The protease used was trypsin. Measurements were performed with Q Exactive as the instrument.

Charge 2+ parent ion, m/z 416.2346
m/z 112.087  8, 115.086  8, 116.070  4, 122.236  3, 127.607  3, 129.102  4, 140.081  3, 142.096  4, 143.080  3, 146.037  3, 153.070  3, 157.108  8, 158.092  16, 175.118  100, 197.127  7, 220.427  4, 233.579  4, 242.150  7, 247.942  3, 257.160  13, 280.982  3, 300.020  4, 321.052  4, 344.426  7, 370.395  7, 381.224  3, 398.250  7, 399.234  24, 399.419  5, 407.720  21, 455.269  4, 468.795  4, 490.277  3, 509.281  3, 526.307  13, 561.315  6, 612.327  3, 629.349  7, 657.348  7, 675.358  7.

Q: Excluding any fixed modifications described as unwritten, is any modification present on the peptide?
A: Nope.

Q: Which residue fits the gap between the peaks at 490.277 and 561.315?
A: The spacing comes out at 71.038. That corresponds to alanine (A), residue mass 71.037.

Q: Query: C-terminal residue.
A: It is arginine (R).

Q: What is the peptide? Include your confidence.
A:
1. RNALAMR [99%]

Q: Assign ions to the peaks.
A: 175.118: y1 | 490.277: y4 | 561.315: y5 | 675.358: y6 | 455.269: b4 | 526.307: b5 | 657.348: b6 | 157.108: y1-H2O | 158.092: y1-NH3 | 509.281: b5-NH3 | 629.349: a6 | 407.720: parent-NH3++ | 112.087: imm. R-NH3

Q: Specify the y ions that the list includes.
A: y1, y4, y5 and y6.

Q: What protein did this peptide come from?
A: Small ribosomal subunit protein uS7 (rpsG, P66607, Escherichia coli), residues 96 to 102.

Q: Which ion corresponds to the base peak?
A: The ion y1 gives the peak at m/z 175.118; it corresponds to the last residue (R), charge 1+.

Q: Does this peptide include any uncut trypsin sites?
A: Missed after R1; count 1.